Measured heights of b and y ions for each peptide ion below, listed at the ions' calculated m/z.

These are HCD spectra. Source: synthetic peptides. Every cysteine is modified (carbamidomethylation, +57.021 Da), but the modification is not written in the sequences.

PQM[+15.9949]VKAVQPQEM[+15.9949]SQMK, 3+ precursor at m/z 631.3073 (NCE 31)
1292.597: 0.02 (y11)
1221.560: 0.01 (y10)
1122.492: 0.04 (y9)
994.433: 1.00 (y8)
898.482: 0.20 (b8)
897.931: 0.04 (y15²⁺)
897.380: 0.11 (y7)
833.902: 0.12 (y14²⁺)
807.884: 0.01 (b14²⁺)
770.423: 0.09 (b7)
769.322: 0.21 (y6)
760.384: 0.03 (y13²⁺)
743.855: 0.01 (b13²⁺)
710.850: 0.03 (y12²⁺)
671.354: 0.09 (b6)
640.279: 0.11 (y5)
626.821: 0.01 (b11²⁺)
600.317: 0.06 (b5)
562.300: 0.01 (b10²⁺)
561.750: 0.01 (y9²⁺)
497.720: 0.61 (y8²⁺)
493.244: 0.09 (y4)
472.222: 0.29 (b4)
449.744: 0.11 (b8²⁺)
449.194: 0.01 (y7²⁺)
406.212: 0.03 (y3)
385.715: 0.08 (b7²⁺)
373.154: 0.13 (b3)
336.181: 0.05 (b6²⁺)
300.662: 0.01 (b5²⁺)
278.153: 0.09 (y2)
226.119: 0.31 (b2)
147.113: 0.07 (y1)

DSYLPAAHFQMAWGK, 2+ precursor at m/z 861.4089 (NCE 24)
1575.705: 0.01 (b14)
1518.683: 0.05 (b13)
1356.688: 0.03 (y12)
1332.604: 0.07 (b12)
1261.567: 0.04 (b11)
1243.604: 0.95 (y11)
1146.551: 0.05 (y10)
1130.526: 0.03 (b10)
1075.514: 0.07 (y9)
1004.477: 0.16 (y8)
1002.468: 0.03 (b9)
867.418: 0.10 (y7)
855.400: 0.07 (b8)
803.895: 0.11 (y14²⁺)
788.356: 0.01 (b14²⁺)
760.379: 0.07 (y13²⁺)
720.350: 0.04 (y6)
718.341: 0.04 (b7)
678.848: 0.19 (y12²⁺)
666.806: 0.01 (b12²⁺)
647.304: 0.01 (b6)
622.306: 1.00 (y11²⁺)
592.291: 0.04 (y5)
576.266: 0.02 (b5)
573.779: 0.01 (y10²⁺)
502.742: 0.01 (y8²⁺)
479.214: 0.18 (b4)
461.251: 0.05 (y4)
390.214: 0.10 (y3)
366.130: 0.47 (b3)
204.134: 0.13 (y2)
147.113: 0.03 (y1)

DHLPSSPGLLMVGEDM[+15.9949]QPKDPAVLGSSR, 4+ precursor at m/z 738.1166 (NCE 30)
1148.577: 0.11 (b11)
1126.621: 0.17 (y11)
1024.993: 0.02 (b19²⁺)
1023.503: 0.08 (y19²⁺)
1017.536: 0.29 (b10)
966.961: 0.35 (y18²⁺)
904.452: 0.48 (b9)
901.441: 0.63 (y17²⁺)
851.907: 1.00 (y16²⁺)
823.396: 0.10 (y15²⁺)
791.368: 0.29 (b8)
786.447: 0.35 (y8)
771.724: 0.01 (y22³⁺)
758.875: 0.08 (y14²⁺)
720.366: 0.02 (y20³⁺)
701.361: 0.11 (y13²⁺)
689.394: 0.01 (y7)
644.977: 0.01 (y18³⁺)
637.294: 0.09 (b6)
624.326: 0.01 (b12²⁺)
618.357: 0.04 (y6)
574.792: 0.06 (b11²⁺)
563.814: 0.03 (y11²⁺)
550.262: 0.03 (b5)
519.289: 0.10 (y5)
509.272: 0.22 (b10²⁺)
452.730: 0.14 (b9²⁺)
406.204: 0.10 (y4)
396.188: 0.05 (b8²⁺)
393.727: 0.01 (y8²⁺)
366.177: 0.20 (b3)
253.093: 0.11 (b2)
175.119: 0.03 (y1)

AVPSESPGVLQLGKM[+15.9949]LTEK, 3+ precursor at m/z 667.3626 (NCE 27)
1429.808: 0.02 (y13)
1176.666: 0.03 (y10)
1063.582: 0.02 (y9)
935.523: 0.05 (y8)
915.487: 1.00 (y17²⁺)
866.961: 0.54 (y16²⁺)
823.445: 0.33 (y15²⁺)
822.439: 0.07 (y7)
758.924: 0.27 (y14²⁺)
715.408: 0.33 (y13²⁺)
637.323: 0.02 (y5)
588.836: 0.03 (y10²⁺)
532.294: 0.01 (y9²⁺)
468.265: 0.03 (y8²⁺)
411.723: 0.01 (y7²⁺)
377.203: 0.02 (y3)
276.155: 0.02 (y2)
171.113: 0.20 (b2)
147.113: 0.04 (y1)

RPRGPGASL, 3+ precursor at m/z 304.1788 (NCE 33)
692.395: 0.24 (b7)
621.358: 0.17 (b6)
564.336: 0.02 (b5)
410.262: 0.03 (b3)
390.217: 0.14 (b8²⁺)
346.701: 0.36 (b7²⁺)
311.183: 1.00 (b6²⁺)
290.171: 0.02 (y3)
282.672: 0.02 (b5²⁺)
254.161: 0.13 (b2)
234.146: 0.16 (b4²⁺)
219.134: 0.17 (y2)
205.635: 0.09 (b3²⁺)
132.102: 0.66 (y1)

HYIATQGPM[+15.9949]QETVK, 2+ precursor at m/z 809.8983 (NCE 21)
1481.730: 0.07 (y13)
1318.667: 0.63 (y12)
1272.568: 0.05 (b11)
1205.583: 0.41 (y11)
1134.546: 0.25 (y10)
1033.498: 0.19 (y9)
905.440: 0.55 (y8)
848.418: 0.17 (y7)
771.378: 0.17 (b7)
741.369: 0.22 (y13²⁺)
714.357: 0.43 (b6)
687.311: 0.04 (b12²⁺)
636.788: 0.03 (b11²⁺)
604.330: 0.06 (y5)
586.298: 0.17 (b5)
485.251: 0.31 (b4)
476.271: 0.04 (y4)
414.214: 0.44 (b3)
347.229: 0.11 (y3)
301.130: 1.00 (b2)
246.181: 0.07 (y2)
147.113: 0.11 (y1)

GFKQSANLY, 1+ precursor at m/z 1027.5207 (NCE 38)
619.320: 0.26 (b6)
548.283: 0.20 (b5)
461.251: 0.76 (b4)
333.192: 0.17 (b3)
295.165: 0.07 (y2)
205.097: 1.00 (b2)
182.081: 0.11 (y1)

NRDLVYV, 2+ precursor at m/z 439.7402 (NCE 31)
761.394: 0.26 (b6)
598.331: 1.00 (b5)
499.262: 0.39 (b4)
386.178: 0.13 (b3)
281.150: 0.31 (y2)
271.151: 0.03 (b2)
118.086: 0.24 (y1)

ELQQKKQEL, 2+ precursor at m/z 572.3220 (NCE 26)
901.510: 0.29 (y7)
883.500: 0.40 (b7)
773.452: 0.44 (y6)
755.441: 0.30 (b6)
645.393: 0.38 (y5)
517.298: 0.24 (y4)
507.801: 0.69 (y8²⁺)
506.775: 1.00 (b8²⁺)
451.259: 0.53 (y7²⁺)
442.253: 0.34 (b7²⁺)
261.145: 0.13 (y2)
243.134: 0.59 (b2)

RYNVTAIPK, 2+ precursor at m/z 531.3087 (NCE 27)
905.509: 0.01 (y8)
818.452: 1.00 (b7)
705.368: 0.21 (b6)
634.331: 0.02 (b5)
533.283: 0.01 (b4)
529.334: 0.01 (y5)
458.256: 0.01 (b8²⁺)
434.215: 0.01 (b3)
428.287: 0.01 (y4)
409.730: 0.01 (b7²⁺)
357.250: 0.02 (y3)
353.188: 0.01 (b6²⁺)
317.669: 0.01 (b5²⁺)
244.166: 0.91 (y2)
147.113: 0.04 (y1)